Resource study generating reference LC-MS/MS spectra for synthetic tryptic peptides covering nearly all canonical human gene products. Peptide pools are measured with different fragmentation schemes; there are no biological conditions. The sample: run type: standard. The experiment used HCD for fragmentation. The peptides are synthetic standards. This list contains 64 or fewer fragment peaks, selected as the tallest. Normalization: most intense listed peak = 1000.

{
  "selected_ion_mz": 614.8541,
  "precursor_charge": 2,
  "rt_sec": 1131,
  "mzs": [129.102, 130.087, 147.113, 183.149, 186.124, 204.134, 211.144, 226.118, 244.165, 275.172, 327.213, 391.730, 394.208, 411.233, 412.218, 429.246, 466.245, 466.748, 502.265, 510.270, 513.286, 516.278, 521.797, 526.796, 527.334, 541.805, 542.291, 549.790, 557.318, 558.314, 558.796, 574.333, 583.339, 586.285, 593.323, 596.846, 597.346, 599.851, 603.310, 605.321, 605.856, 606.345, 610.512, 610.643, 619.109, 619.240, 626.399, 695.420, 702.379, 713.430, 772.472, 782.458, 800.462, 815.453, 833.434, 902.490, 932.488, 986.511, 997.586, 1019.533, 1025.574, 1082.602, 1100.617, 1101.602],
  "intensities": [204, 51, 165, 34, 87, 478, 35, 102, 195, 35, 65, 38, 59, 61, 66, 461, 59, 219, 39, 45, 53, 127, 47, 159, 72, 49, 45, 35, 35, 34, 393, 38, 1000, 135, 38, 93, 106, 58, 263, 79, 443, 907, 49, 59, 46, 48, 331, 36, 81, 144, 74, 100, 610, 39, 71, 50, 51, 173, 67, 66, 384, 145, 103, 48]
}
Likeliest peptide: LGRSIVSSPQGK
Conf.: very strong
Alternative assignments: n/a
Modifications: none; Elemental formula: C52H93N17O17; Calculated monoisotopic mass: 1227.6935 Da; Mass error: +0.1 ppm; Precursor neutral mass: 1227.694 Da; Order taken from the database: G2-R3, S4-I5, P9-Q10
Peaks accounted for:
- y_1-H2O, 129.102
- y_1-NH3, 130.087
- y_1, 147.113
- y_2-H2O, 186.124
- y_2, 204.134
- int(PQ), 226.118
- b_3, 327.213
- b_8-H2O²⁺, 391.730
- y_4-H2O, 411.233
- y_4-NH3, 412.218
- y_4, 429.246
- b_10²⁺, 513.286
- y_5, 516.278
- b_5, 527.334
- b_11²⁺, 541.805
- y_11²⁺, 558.314
- y_6-NH3, 586.285
- y_6, 603.310
- prec-NH3²⁺, 606.345
- b_6, 626.399
- b_7-H2O, 695.420
- y_7, 702.379
- b_7, 713.430
- a_8, 772.472
- b_8-H2O, 782.458
- b_8, 800.462
- y_9, 902.490
- b_10, 1025.574
- b_11, 1082.602